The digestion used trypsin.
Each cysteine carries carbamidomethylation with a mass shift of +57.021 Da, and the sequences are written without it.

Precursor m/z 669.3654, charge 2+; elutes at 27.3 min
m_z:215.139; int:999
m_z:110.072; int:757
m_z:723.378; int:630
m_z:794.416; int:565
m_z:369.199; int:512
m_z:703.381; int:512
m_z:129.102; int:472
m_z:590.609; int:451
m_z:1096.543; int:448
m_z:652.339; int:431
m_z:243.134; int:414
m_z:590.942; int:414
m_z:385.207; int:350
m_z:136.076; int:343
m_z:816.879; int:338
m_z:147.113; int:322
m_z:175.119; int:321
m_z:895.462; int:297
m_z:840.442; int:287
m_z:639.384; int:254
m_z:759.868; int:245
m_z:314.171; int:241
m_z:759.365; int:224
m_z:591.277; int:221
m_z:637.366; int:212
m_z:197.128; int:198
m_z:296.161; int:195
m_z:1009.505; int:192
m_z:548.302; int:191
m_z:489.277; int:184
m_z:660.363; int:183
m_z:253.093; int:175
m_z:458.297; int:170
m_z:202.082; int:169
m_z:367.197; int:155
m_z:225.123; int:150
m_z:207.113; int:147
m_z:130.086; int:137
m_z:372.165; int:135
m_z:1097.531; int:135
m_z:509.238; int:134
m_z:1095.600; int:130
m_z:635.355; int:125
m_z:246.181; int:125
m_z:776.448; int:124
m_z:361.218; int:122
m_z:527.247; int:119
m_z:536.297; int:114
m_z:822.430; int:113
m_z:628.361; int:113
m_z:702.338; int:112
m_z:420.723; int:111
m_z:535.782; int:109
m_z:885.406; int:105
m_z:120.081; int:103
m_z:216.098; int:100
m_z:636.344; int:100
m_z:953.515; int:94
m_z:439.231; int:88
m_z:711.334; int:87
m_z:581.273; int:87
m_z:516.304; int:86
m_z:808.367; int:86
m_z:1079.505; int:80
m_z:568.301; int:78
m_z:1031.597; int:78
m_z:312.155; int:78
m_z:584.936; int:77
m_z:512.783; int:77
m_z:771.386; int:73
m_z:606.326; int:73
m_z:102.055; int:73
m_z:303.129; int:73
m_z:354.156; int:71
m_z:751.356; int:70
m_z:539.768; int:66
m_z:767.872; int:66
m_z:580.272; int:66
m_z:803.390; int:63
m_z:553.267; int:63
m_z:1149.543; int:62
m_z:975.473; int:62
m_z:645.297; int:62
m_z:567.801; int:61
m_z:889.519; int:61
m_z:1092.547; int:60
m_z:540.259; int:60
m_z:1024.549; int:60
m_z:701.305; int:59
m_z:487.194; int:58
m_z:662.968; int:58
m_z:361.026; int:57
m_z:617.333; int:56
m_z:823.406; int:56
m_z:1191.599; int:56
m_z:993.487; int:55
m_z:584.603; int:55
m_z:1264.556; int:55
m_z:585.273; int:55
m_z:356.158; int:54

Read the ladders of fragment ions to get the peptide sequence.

Precursor m/z 669.3654, charge 2+, neutral mass 1336.716 Da.

y series from the C-terminal end, starting value H2O + H+ (19.018):
y1 147.113: +128.095 = K
y2 246.181: +99.068 = V
y 606.326: +360.145 = an open gap
y 703.381: +97.055 = P
y 840.442: +137.061 = H
y 953.515: +113.073 = L/I
y 1024.549: +71.034 = A
y 1095.600: +71.051 = A
Delta (MH+ - last y): 242.12 = perhaps E + L/I, or K + N (order unknown)

b ions in order from the N-terminus, measured from a proton (1.007):
b2 243.134: +242.127 = perhaps E + L/I, or K + N (order unknown)
b3 314.171: +71.037 = A
b4 385.207: +71.036 = A
b6 635.355: +250.148 = perhaps H + L/I (order unknown)
b 993.487: +358.132 = an open gap
b 1092.547: +99.060 = V
Interval from the last b ion to the full peptide (MH+ less H2O): 227.17 = perhaps K + V (order unknown)

Across the two ladders, b 993.487 to the complement of y 606.326: 261.08 = perhaps C(+57.02) + T, or M(+15.99) + N (order unknown)

The steps fix {242.127}AALHP{261.08}VVK, where a mass stands for residues that they leave open. I and L are not distinguished.

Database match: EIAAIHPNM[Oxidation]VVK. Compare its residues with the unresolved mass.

242.127 Da is EI, whose residues add up to 242.127.
261.08 Da is NM[Oxidation], whose residues add up to 261.078.
Whole peptide: calculated 1336.717 Da, measured 1336.716.

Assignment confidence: almost certain
Peak identities: 102.055 (a1), 110.072 (imm(H)), 129.102 (y1-H2O), 130.086 (y1-NH3), 147.113 (y1), 215.139 (a2), 225.123 (b2-H2O), 243.134 (b2), 246.181 (y2), 296.161 (b3-H2O), 314.171 (b3), 367.197 (b4-H2O), 385.207 (b4), 420.723 (y7^2), 512.783 (y9^2), 516.304 (y10-CH4SO^2), 548.302 (y10^2), 606.326 (y5), 617.333 (b6-H2O), 635.355 (b6), 637.366 (precursor-CH4SO^2), 639.384 (y6-CH4SO), 660.363 (precursor-H2O^2), 703.381 (y6), 823.406 (y7-NH3), 840.442 (y7), 889.519 (y8-CH4SO), 953.515 (y8), 975.473 (b9-H2O), 993.487 (b9), 1024.549 (y9), 1031.597 (y10-CH4SO), 1092.547 (b10), 1095.600 (y10)
Probably co-isolated: ELSNTAAYQSVR (2+, m/z 669.84): 175.119 (y1), 361.218 (y3), 489.277 (y4), 652.339 (y5), 723.378 (y6), 794.416 (y7), 895.462 (y8), 1009.505 (y9), 1096.543 (y10)